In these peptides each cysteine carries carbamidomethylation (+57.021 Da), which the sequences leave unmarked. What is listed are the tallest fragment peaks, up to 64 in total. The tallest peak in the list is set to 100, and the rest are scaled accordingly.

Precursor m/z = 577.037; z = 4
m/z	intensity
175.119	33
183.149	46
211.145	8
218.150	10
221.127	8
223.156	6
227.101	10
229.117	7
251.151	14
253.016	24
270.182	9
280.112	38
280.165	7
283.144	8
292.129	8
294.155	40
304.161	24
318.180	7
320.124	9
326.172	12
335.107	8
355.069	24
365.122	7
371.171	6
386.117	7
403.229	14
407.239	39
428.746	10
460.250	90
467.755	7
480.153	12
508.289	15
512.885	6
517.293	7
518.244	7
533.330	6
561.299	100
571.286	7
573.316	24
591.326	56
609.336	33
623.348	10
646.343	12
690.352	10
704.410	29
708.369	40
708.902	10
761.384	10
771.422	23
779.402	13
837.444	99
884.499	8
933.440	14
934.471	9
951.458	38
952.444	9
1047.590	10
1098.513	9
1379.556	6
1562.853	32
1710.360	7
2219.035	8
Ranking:
#1 (carb)-LHLTTIDPICFGDAFTGVER: 0.90
Explained intensity: 69%; Measured neutral mass: 2304.119 Da
Interpreted peaks:
ion	m/z
y1	175.12
y2	304.16
y3	403.23
y4	460.25
y5	561.30
y6	708.37
y7	779.40
y9	951.46
y10	1098.51
b2	294.16
b3	407.24
b4	508.29
b5	609.34
b7	837.44
b8++	467.76
b9	1047.59
y6-H2O	690.35
y7-H2O	761.38
y9-H2O	933.44
b5-H2O	591.33
b6-H2O	704.41
int. PI-CO	183.15
int. PI	211.15
int. HL-CO	223.16
int. ID	229.12
int. HL	251.15
int. FGD	320.12
int. IDP	326.17
int. CFGD	480.15
int. PICF	518.24

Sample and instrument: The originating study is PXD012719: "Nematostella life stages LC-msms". Taxonomy: Nematostella vectensis. Digest: trypsin. Instrument used: Q Exactive. Where isotope peaks gave a fragment's charge, it was converted to its singly charged m/z.